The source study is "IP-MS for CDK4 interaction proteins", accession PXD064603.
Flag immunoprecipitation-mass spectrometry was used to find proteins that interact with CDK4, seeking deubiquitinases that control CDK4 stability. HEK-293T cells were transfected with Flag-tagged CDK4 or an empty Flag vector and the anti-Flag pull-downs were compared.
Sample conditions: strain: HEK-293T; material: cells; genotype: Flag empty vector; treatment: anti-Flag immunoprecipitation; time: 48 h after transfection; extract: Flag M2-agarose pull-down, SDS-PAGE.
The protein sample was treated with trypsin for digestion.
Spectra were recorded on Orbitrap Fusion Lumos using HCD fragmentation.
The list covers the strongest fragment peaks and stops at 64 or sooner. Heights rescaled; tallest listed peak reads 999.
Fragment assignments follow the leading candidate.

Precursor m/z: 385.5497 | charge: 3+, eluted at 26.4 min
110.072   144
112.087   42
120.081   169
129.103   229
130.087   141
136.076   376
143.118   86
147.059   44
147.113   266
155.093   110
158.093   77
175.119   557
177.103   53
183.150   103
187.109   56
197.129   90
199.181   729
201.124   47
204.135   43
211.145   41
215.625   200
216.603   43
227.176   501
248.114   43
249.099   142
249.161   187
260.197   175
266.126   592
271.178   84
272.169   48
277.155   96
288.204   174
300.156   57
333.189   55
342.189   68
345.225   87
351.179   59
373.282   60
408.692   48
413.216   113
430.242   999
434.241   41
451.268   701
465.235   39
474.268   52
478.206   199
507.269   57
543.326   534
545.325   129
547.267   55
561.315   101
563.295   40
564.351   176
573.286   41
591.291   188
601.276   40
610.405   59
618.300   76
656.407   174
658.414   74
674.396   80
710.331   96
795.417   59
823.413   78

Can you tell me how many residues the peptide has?
It contains 9 residues.

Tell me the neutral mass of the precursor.
1153.627 Da, which is the difference m/z − 1.00728 multiplied by 3.

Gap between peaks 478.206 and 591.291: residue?
With a residue mass of 113.084, leucine or isoleucine (L/I) matches the gap of 113.085.

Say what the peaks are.
y1 175.12 | y2 288.20 | y3 451.27 | y4 564.35 | b2 266.13 | b4 478.21 | b5 591.29 | y1-NH3 158.09 | y2-NH3 271.18 | y3-NH3 434.24 | b2-H2O 248.11 | b2-NH3 249.10 | b5-H2O 573.29 | a5 563.30 | immonium H 110.07 | immonium R-NH3 112.09 | immonium Y 136.08

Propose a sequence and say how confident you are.
HQPDLIYLR
Certainty: confident
Alternative assignments: -